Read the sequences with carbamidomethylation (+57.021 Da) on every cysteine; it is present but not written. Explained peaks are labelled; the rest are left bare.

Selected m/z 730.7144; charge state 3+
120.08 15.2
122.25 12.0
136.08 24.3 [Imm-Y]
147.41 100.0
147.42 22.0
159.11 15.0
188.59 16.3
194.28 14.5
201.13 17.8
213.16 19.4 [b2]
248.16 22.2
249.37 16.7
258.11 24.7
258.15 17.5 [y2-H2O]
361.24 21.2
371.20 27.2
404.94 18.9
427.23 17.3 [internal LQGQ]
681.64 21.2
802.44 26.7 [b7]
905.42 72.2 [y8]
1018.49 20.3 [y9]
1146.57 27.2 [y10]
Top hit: VLQGQIYLEQLNDLDATEK (highly likely, 90%)
Chemical formula: C96H156N24O34 | Intensity explained: 38% | Species: Spodoptera frugiperda | Measured neutral mass: 2189.121 Da | Order not fixed by the main ion series: V1-L2, Q3-Y7, L8-E9, N12-K19

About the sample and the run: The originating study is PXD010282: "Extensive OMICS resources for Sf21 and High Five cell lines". The study covers Spodoptera frugiperda and Trichoplusia ni. Sample details: strain: High Five; material: cells; extract: tryptic peptides, high pH reversed-phase prefractionated; method: MaxQuant Andromeda peak list, HCD FTMS. enzyme=trypsin. The software merged each recognised isotope cluster into one peak at charge 1.